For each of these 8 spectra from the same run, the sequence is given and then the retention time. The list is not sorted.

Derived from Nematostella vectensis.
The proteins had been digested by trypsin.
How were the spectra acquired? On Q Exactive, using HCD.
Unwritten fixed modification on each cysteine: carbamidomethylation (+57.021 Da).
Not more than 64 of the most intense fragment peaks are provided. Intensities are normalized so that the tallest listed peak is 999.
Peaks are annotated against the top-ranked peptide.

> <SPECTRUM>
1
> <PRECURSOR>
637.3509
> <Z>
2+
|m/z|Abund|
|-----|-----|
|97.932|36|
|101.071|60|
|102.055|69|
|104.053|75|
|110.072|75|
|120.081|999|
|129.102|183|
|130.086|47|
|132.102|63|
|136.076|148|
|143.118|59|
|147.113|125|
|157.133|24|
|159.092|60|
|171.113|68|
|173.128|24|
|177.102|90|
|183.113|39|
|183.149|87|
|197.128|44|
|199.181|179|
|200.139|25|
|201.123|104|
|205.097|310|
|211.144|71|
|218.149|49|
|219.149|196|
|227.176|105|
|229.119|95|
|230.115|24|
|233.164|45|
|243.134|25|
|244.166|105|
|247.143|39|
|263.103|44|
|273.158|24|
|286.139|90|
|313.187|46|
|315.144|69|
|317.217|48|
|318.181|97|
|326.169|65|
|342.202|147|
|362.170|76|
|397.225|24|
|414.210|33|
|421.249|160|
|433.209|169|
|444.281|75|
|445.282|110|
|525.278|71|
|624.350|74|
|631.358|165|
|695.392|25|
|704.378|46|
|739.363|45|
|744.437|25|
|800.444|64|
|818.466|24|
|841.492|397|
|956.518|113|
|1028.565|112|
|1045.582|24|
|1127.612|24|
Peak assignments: y1+ +K = 147.113, y2+ +A = 218.149, y3+ +V = 317.217, y4+ +Q = 445.282, y5+ +W = 631.358, y6+ +I = 744.437, y7+ +P = 841.492, y7++ = 421.249, y8+ +D = 956.518, b2+ +FG = 205.097, b3+ +L = 318.181, b4+ +D = 433.209, y1-H2O+ = 129.102, y1-NH3+ = 130.086, y2-H2O+ = 200.139, y2-NH3+ = 201.123, a2+ = 177.102, GL-CO internal = 143.118, GL internal = 171.113, PI-CO internal = 183.149, PI internal = 211.144, LD internal = 229.119, GLD internal = 286.139, WQ internal = 315.144, LDP internal = 326.169, PIW internal = 397.225, WQV internal = 414.210, PIWQ internal = 525.278, PIWQV internal = 624.350, Imm-Q = 101.071, Imm-F = 120.081, Imm-W = 159.092
Candidates:
1) FGLDPIWQVAK - 99%
tR = 110.8 min

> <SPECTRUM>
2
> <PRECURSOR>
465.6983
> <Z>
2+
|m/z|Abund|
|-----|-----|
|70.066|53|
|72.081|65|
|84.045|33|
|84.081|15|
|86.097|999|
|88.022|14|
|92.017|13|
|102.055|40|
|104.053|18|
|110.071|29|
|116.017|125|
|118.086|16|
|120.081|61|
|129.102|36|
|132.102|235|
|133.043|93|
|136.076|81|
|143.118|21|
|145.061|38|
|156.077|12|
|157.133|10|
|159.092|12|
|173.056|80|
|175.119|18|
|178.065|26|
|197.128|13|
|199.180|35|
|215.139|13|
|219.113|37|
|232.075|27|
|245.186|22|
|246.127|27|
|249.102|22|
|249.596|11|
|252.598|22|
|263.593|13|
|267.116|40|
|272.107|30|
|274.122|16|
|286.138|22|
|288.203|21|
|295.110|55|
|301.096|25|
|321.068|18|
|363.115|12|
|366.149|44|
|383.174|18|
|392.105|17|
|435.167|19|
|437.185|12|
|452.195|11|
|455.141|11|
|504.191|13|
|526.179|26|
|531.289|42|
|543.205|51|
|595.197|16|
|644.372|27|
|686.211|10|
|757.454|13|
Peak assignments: y1+ +L = 132.102, y2+ +L = 245.186, b2+ +YM = 295.110, b3+ +A = 366.149, b4+ +C = 526.179, b5+ +C = 686.211, a2+ = 267.116, AC internal = 232.075, CL-CO internal = 246.127, CL internal = 274.122, CC internal = 321.068, MAC internal = 363.115, ACC internal = 392.105, Imm-L/I = 86.097, Imm-M = 104.053, Imm-C(cam) = 133.043, Imm-Y = 136.076
Candidates:
1) YMACCLL - 95%
tR = 96.8 min

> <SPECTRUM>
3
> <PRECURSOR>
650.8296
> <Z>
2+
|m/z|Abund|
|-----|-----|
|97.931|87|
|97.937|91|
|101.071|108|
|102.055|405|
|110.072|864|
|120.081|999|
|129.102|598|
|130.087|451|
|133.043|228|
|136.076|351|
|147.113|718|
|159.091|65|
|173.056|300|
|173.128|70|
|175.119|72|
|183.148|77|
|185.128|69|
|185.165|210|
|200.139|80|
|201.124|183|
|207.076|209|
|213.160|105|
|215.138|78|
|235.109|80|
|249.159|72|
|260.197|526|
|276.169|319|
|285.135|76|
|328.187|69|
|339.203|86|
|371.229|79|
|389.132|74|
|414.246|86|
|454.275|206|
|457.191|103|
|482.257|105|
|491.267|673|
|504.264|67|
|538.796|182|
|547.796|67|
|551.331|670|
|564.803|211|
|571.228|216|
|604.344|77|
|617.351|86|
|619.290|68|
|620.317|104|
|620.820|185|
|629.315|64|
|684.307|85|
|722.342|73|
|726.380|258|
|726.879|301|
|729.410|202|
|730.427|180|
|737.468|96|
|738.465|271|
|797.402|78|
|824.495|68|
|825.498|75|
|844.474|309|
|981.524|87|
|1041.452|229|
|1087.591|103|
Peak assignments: y1+ +K = 147.113, y2+ +I = 260.197, y4+ +DE = 504.264, y5+ +L = 617.351, y6+ +I = 730.427, y7+ +N = 844.474, y8+ +H = 981.524, y8++ = 491.267, y9++ +F = 564.803, b1+ +(carb)-E = 173.056, b3+ +FH = 457.191, b4+ +N = 571.228, b5+ +I = 684.307, b6+ +L = 797.402, b8+ +DE = 1041.452, y1-H2O+ = 129.102, y1-NH3+ = 130.087, y3-H2O+ = 371.229, y8-H2O++ = 482.257, FH internal = 285.135, Imm-E = 102.055, Imm-H = 110.072, Imm-F = 120.081
Candidates:
1) (carb)-EFHNILDEIK - 90%
tR = 110.0 min

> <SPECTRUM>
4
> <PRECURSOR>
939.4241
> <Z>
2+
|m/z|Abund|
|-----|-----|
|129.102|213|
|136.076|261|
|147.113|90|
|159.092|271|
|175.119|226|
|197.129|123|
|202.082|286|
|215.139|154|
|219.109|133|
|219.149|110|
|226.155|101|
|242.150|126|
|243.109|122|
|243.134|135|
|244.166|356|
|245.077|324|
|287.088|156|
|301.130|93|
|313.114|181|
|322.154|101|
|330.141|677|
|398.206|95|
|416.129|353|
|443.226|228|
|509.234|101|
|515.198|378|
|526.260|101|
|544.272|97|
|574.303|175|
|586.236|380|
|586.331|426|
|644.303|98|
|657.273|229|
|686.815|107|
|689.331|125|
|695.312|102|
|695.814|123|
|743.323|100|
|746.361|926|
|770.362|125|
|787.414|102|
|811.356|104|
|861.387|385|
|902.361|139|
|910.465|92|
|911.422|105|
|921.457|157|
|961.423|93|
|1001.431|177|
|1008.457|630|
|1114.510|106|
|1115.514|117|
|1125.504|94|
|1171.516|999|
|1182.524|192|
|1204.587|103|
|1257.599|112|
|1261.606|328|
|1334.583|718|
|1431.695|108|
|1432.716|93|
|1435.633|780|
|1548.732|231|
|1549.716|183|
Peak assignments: y1+ +R = 175.119, y5+ = 586.331, y6+ +C = 746.361, y7+ +D = 861.387, y8+ +F = 1008.457, y9+ +Y = 1171.516, y10+ +Y = 1334.583, y11+ +T = 1435.633, b2+ +SN = 202.082, b3+ +Q = 330.141, b4+ +L = 443.226, b5+ +T = 544.272, b3-NH3+ = 313.114, b5-H2O+ = 526.260, b6-H2O+ = 689.331, LT-H2O internal = 197.129, LT internal = 215.139, QL internal = 242.150, NQ internal = 243.109, Imm-Y = 136.076
Candidates:
1) SNQLTYYFDCPSNLR - 99%
tR = 96.7 min

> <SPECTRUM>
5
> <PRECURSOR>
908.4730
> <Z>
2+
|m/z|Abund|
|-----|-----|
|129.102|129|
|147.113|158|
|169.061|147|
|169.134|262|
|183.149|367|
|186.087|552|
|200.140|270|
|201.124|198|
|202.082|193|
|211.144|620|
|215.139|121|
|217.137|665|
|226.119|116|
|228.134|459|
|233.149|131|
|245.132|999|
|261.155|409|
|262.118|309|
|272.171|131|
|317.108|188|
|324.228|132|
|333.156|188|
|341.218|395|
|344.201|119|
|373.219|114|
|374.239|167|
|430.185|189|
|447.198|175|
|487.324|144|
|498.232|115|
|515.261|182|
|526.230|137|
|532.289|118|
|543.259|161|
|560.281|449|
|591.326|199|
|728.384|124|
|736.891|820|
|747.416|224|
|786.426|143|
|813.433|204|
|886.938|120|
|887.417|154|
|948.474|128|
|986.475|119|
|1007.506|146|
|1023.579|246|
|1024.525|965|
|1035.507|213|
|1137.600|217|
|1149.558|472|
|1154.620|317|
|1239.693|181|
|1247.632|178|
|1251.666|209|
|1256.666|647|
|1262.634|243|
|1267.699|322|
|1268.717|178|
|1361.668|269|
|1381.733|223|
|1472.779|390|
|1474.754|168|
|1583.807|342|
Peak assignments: y2+ +LT = 233.149, y11+ = 1256.666, b2+ +AN = 186.087, b3+ +F = 333.156, b4+ +N = 447.198, b5+ +L = 560.281, b7+ +PR = 813.433, b9+ +PI = 1023.579, b10+ +M = 1154.620, b11+ +L = 1267.699, b12+ +N = 1381.733, b14+ +SD = 1583.807, y2-H2O+ = 215.139, y9-NH3+ = 986.475, b2-NH3+ = 169.061, b5-NH3+ = 543.259, b10-NH3+ = 1137.600, a5+ = 532.289, NSD internal = 317.108
Candidates:
1) ANFNLPRPIMLNSDLT - 99%
tR = 112.7 min

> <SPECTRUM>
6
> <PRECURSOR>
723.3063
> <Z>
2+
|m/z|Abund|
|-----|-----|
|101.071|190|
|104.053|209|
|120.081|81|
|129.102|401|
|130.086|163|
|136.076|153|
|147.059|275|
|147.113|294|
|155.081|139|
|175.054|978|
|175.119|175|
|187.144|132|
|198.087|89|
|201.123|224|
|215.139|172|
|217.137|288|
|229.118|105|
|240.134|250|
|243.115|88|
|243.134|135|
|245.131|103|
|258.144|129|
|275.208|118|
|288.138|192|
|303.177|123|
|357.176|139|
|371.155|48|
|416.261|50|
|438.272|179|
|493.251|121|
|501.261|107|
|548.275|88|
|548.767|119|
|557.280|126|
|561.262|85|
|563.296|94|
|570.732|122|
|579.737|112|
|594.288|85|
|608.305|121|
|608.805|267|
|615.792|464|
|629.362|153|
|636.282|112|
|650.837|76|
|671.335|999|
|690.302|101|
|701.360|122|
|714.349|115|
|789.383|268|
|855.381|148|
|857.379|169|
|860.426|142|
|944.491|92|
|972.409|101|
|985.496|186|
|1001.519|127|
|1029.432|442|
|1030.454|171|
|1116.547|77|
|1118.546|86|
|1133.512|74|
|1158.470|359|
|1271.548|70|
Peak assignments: y1+ +K = 147.113, y2+ +K = 275.208, y3+ +Y = 438.272, y7+ = 857.379, y8+ +D = 972.409, y9+ +G = 1029.432, y10+ +E = 1158.470, y10++ = 579.737, y11+ +I = 1271.548, y11++ = 636.282, b1+ +(carb)-M = 175.054, b2+ +I = 288.138, y1-H2O+ = 129.102, y1-NH3+ = 130.086, y10-H2O++ = 570.732, a1+ = 147.059, Imm-M = 104.053, Imm-Y = 136.076
Candidates:
1) (carb)-MIEGDCSGDYKK - 85%
2) something unlisted - 15%
tR = 57.3 min

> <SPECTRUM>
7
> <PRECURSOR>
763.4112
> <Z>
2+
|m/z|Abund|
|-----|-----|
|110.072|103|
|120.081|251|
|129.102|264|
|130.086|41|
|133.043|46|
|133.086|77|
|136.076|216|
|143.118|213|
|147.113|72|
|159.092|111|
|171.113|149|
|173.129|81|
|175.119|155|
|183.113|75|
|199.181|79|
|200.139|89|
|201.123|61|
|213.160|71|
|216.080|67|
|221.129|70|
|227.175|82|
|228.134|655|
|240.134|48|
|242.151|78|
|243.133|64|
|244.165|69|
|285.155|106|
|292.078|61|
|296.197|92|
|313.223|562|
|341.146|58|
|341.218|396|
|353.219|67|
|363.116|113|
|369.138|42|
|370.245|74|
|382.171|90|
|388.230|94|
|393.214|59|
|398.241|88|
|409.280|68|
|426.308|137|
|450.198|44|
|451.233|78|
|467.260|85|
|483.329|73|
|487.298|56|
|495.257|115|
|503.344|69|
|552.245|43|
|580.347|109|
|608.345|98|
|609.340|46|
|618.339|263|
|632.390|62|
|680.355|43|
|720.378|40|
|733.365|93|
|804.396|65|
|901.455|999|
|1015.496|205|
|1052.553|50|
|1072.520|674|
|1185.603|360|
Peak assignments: y1+ +R = 175.119, y3+ +NV = 388.230, y4+ +V = 487.298, y5+ +M = 618.339, y6+ +D = 733.365, y7+ +A = 804.396, y8+ +P = 901.455, y8++ = 451.233, y9+ +N = 1015.496, y10+ +G = 1072.520, y11+ +L = 1185.603, b2+ +LG = 171.113, b3+ +G = 228.134, b4+ +I = 341.218, b7-NH3+ = 608.345, a2+ = 143.118, a3+ = 200.139, a4+ = 313.223, IL-CO internal = 199.181, IL internal = 227.175, LGN internal = 285.155, ILGN internal = 398.241
Candidates:
1) LGGILGNPADMVNVR - 99%
tR = 99.6 min

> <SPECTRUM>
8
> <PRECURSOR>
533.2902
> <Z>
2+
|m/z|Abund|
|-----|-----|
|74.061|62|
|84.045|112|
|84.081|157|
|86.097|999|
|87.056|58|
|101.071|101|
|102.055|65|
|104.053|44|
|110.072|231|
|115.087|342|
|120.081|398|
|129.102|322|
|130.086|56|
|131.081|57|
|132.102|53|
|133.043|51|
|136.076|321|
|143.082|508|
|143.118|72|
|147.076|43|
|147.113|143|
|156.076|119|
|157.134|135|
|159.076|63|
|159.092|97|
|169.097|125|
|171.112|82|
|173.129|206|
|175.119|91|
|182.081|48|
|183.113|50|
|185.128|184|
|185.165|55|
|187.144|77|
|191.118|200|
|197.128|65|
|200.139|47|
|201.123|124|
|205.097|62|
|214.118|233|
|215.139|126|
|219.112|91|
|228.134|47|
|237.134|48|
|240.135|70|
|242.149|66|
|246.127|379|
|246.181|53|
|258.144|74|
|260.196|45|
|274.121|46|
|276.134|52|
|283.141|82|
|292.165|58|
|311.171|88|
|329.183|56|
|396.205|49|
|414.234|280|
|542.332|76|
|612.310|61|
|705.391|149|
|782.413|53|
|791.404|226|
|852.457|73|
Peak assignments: y1+ +L = 132.102, y4+ +PGQ = 414.234, y5+ +K = 542.332, y6+ +Y = 705.391, y7+ +F = 852.457, b2+ +AA = 143.082, b3+ +A = 214.118, y2-H2O+ = 242.149, a2+ = 115.087, PGQ internal = 283.141, Imm-Q-NH3 = 84.045, Imm-K-NH3 = 84.081, Imm-L/I = 86.097, Imm-Q = 101.071, Imm-F = 120.081, Imm-Y = 136.076
Candidates:
1) AAAFYKPGQL - 99%
tR = 68.8 min